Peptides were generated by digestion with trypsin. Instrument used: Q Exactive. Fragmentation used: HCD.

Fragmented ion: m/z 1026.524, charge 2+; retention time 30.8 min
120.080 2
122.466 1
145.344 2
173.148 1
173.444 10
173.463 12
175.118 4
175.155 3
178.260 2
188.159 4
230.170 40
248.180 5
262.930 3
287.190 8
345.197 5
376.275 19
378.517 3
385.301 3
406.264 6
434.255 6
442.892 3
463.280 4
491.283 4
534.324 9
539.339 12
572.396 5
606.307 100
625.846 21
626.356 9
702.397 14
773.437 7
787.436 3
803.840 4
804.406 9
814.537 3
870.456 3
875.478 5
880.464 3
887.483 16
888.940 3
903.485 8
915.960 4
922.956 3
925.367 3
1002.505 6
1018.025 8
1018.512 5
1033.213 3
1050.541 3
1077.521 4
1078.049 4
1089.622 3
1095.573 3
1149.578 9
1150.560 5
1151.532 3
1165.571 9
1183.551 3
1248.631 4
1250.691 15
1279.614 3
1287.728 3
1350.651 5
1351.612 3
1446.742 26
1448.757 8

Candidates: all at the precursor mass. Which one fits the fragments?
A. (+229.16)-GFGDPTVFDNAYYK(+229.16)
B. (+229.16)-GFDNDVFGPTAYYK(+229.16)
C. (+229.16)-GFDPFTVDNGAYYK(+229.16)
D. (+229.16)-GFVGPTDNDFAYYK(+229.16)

Answer: A ((+229.16)-GFGDPTVFDNAYYK(+229.16)).

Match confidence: near certain
Labelled peaks: Imm-F (120.080), cleaved tag (230.170), b1 (287.190), y1 (376.275), a2 (406.264), b2 (434.255), a3 (463.280), b3 (491.283), y2 (539.339), b4 (606.307), y3 (702.397), y4 (773.437), b6 (804.406), y5-NH3 (870.456), a7 (875.478), y5 (887.483), b7 (903.485), y6 (1002.505), precursor-NH3++ (1018.025), b8 (1050.541), y7 (1149.578), b9 (1165.571), y8 (1248.631), b10 (1279.614), b11 (1350.651), y10 (1446.742)